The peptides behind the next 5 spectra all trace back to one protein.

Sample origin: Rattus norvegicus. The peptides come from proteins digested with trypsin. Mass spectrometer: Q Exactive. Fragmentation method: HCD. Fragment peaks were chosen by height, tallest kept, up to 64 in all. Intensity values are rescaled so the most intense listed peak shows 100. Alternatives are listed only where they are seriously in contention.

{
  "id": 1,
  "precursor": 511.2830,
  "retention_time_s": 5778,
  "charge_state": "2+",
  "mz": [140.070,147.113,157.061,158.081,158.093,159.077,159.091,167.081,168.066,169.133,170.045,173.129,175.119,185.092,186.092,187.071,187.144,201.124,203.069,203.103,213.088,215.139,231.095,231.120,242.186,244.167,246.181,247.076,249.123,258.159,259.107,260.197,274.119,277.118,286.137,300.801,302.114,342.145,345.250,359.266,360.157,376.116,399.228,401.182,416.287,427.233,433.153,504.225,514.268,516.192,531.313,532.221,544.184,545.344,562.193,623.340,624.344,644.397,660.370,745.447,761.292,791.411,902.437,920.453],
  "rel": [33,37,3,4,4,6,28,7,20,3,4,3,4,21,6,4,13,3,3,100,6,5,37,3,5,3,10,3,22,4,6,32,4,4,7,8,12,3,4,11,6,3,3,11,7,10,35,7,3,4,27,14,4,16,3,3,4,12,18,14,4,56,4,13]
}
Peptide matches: {"EFTIDAVVK": "99%"}
Fragment annotation:
147.113,y1
246.181,y2
249.123,a2
259.107,b2-H2O
277.118,b2
345.250,y3
360.157,b3-H2O
416.287,y4
531.313,y5
644.397,y6
745.447,y7
Apparently also in the isolation window: TEMDWVLK/2 at m/z 511.26, with y2 260.197, y3 359.266, y4 545.344, y5 660.370, y6 791.411, y7 920.453

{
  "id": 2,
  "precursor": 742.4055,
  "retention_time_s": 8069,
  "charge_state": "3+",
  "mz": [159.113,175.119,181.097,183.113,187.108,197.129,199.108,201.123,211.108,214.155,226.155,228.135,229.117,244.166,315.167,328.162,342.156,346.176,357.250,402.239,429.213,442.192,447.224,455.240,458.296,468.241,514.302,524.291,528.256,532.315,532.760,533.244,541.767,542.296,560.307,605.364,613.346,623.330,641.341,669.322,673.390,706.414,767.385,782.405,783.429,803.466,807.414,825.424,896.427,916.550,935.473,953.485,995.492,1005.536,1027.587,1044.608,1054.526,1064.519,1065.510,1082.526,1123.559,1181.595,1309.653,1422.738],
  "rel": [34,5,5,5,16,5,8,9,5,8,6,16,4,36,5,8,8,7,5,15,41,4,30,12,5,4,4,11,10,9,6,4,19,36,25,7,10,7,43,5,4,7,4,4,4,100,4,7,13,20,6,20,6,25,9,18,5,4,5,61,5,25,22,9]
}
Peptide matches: {"SVGFHLPSQEVQIPTFTIPK": "99%"}
Fragment annotation:
159.113,a2
181.097,int(PT-H2O)
187.108,b2
199.108,int(PT)
201.123,int(EV-CO)
211.108,int(EV-H2O)
226.155,y2-H2O
228.135,int(VQ)
229.117,int(EV)
244.166,y2
342.156,int(GFH)
346.176,int(PTF)
357.250,y3
402.239,y7²⁺
442.192,int(PSQE)
447.224,int(PTFT)
455.240,int(GFHL)
458.296,y4
468.241,b9-H2O²⁺
528.256,b5
532.760,b10-H2O²⁺
541.767,b10²⁺
560.307,int(PTFTI)
605.364,y5
613.346,a6
623.330,b6-H2O
641.341,b6
669.322,int(PSQEVQ)
706.414,y6
803.466,y7
807.414,b8-H2O
825.424,b8
916.550,y8
935.473,b9-H2O
953.485,b9
1027.587,y9-NH3
1044.608,y9
1054.526,a10
1064.519,b10-H2O
1082.526,b10
1181.595,b11
1309.653,b12
1422.738,b13

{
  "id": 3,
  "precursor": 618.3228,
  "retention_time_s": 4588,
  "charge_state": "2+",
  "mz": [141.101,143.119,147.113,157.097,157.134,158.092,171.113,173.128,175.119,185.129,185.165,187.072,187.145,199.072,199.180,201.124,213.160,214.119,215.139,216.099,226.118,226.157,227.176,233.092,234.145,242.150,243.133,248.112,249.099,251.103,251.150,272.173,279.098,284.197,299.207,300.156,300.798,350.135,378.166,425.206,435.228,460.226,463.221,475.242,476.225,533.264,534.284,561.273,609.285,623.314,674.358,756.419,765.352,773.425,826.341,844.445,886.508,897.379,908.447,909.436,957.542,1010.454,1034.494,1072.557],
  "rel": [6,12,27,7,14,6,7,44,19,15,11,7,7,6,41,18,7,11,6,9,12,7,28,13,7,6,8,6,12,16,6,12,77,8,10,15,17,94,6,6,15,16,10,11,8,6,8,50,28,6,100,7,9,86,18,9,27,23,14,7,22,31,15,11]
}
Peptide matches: {"YDALVLTNNGR": "99%"}
Fragment annotation:
157.134,int(AL-CO)
158.092,y1-NH3
175.119,y1
185.129,int(AL)
185.165,int(LV-CO)
187.072,int(DA)
187.145,int(LT-CO)
213.160,int(LV)
215.139,int(LT)
216.099,int(TN)
251.103,a2
279.098,b2
284.197,int(ALV)
300.156,int(DAL)
350.135,b3
460.226,y4
463.221,b4
561.273,y5
674.358,y6
773.425,y7
886.508,y8
957.542,y9
Apparently also in the isolation window: ILLAGC(+57.02)PSYDK/2 at m/z 618.82, with y1 147.113, b2 227.176, y5 609.285, y7 826.341, y8 897.379, y9 1010.454

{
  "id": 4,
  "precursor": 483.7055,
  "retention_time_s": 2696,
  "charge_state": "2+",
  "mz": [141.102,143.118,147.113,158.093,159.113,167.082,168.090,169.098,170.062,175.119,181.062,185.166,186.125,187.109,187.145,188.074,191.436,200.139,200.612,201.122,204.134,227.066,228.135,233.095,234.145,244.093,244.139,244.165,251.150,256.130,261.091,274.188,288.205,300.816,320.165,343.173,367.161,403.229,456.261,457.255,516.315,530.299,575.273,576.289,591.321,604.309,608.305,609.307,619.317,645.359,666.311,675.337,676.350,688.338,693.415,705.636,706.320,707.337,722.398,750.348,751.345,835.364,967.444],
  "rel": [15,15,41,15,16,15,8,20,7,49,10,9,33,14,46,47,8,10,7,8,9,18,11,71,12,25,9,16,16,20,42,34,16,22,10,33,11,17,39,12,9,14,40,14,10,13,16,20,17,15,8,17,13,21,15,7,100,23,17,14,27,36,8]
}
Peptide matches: {"MEMGDEVR": "99%"}
Fragment annotation:
158.093,y1-NH3
175.119,y1
233.095,a2
261.091,b2
274.188,y2
403.229,y3
575.273,y5
706.320,y6
835.364,y7

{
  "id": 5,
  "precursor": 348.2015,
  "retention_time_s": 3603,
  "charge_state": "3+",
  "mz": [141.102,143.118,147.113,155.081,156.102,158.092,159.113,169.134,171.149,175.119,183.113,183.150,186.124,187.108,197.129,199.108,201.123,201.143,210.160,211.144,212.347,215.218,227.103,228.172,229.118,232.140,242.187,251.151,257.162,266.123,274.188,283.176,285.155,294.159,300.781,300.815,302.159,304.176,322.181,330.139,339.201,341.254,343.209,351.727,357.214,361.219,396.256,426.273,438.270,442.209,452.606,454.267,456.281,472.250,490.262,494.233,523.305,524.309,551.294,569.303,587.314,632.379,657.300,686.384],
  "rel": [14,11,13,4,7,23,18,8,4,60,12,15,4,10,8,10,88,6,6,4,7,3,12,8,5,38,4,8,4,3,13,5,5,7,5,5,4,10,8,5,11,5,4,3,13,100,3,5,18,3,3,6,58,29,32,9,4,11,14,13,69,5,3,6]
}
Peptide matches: {"DLKVPESVR": "99%"}
Fragment annotation:
158.092,y1-NH3
159.113,int(SV-CO)
169.134,int(VP-CO)
175.119,y1
187.108,int(SV)
197.129,int(VP)
199.108,int(PE-CO)
201.123,a2
227.103,int(PE)
228.172,int(KV)
229.118,b2
242.187,int(LK)
257.162,y2-NH3
274.188,y2
285.155,y5-H2O²⁺
294.159,y5²⁺
339.201,b3-H2O
341.254,int(LKV)
343.209,y3-H2O
357.214,b3
361.219,y3
438.270,b4-H2O
454.267,int(KVPE)
456.281,b4
472.250,y4-H2O
490.262,y4
569.303,y5-H2O
587.314,y5
686.384,y6

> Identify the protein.
Apolipoprotein B-100 (Apob, Q7TMA5).